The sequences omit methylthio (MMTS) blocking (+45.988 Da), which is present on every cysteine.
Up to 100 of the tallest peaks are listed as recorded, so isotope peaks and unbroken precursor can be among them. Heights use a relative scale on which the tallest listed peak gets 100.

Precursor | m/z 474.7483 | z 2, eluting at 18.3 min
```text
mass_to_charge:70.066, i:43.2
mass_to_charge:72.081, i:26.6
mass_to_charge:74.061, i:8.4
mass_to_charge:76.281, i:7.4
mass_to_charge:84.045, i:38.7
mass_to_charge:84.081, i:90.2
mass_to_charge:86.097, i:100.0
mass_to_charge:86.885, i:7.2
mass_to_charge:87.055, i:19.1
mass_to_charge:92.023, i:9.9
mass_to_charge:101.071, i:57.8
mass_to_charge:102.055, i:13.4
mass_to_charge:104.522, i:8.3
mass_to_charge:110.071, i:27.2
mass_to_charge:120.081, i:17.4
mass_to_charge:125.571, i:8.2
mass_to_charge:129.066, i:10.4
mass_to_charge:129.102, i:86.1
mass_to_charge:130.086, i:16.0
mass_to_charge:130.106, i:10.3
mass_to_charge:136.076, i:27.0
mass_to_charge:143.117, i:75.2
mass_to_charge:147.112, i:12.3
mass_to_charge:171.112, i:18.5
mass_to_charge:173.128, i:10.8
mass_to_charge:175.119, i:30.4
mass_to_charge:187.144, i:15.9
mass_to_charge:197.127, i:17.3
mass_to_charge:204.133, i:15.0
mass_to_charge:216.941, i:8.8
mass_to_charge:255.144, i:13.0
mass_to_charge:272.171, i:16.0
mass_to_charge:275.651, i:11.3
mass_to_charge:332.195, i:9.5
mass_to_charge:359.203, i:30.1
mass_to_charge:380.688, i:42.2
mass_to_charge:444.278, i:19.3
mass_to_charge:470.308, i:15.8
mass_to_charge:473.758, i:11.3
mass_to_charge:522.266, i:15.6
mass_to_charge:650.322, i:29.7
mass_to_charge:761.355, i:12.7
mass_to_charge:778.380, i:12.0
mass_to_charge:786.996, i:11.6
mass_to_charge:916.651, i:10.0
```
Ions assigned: 175.119 [y1] | 272.171 [y2] | 359.203 [y3] | 522.266 [y4] | 650.322 [y5] | 778.380 [y6] | 171.112 [b2] | 255.144 [y2-NH3] | 761.355 [y6-NH3] | 380.688 [y6-H2O++] | 143.117 [a2] | 70.066 [Imm-P] | 84.045 [Imm-Q-NH3] | 86.097 [Imm-L/I] | 101.071 [Imm-Q] | 136.076 [Imm-Y]
Possible identities:
* GLQQYSPR | confident
Elemental formula: C41H65N13O13; Theoretical neutral mass: 947.4825 Da; Error: -0.5 ppm; Explained intensity: 51%; Bond coverage: 6 of 7; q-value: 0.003; Neutral mass: 947.482 Da; Residues the ladder does not order: G1-L2

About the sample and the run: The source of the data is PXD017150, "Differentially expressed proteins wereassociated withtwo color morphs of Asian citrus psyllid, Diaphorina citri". In terms of species, the sample is from Diaphorina citri. The digesting enzyme was trypsin. The mass spectrometer used for acquisition was Q Exactive.